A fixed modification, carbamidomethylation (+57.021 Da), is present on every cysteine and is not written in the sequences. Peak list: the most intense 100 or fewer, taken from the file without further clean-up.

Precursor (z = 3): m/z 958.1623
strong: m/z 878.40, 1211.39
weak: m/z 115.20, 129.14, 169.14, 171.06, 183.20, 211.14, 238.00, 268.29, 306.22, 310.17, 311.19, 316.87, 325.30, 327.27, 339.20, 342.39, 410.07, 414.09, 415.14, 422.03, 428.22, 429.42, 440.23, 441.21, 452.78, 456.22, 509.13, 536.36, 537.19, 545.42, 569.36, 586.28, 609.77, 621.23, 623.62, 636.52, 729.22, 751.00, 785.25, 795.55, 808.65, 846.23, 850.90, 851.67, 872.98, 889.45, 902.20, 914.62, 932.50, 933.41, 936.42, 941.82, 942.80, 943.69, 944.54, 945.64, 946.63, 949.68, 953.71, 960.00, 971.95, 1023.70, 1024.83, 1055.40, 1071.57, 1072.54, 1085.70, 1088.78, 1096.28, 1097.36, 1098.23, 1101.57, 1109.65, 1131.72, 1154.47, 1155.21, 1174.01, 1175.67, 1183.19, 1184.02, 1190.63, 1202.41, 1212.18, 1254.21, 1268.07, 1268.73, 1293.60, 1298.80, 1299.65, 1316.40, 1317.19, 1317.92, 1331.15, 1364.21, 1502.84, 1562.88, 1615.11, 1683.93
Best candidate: LGAPLGGDFCAISLSDNLKPWDVVTAR
Estimated confidence: tentative
Other contenders: LGAPLGGDFCALSLSDNLKPWDVVTAR (tentative)
Precursor neutral mass: 2871.465 Da
Explained peaks for the first candidate: y(5) = 545.42 | y(8) = 943.69 | y(9) = 1071.57 | y(11) = 1298.80 | y(13)++ = 751.00 | y(22)++ = 1211.39 | y(24)++ = 1316.40 | b(2) = 171.06 | b(4) = 339.20 | y(9) M+1 = 1072.54 | y(11) M+1 = 1299.65

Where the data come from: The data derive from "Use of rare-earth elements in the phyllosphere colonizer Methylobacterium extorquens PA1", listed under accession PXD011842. organism=Methylorubrum extorquens PA1. Conditions of this sample: strain: PA1; material: bacterial cells. Protease used: trypsin. Spectra were acquired by HCD fragmentation; the instrument was Orbitrap Fusion. Expect fragment mass errors of up to 0.5 m/z.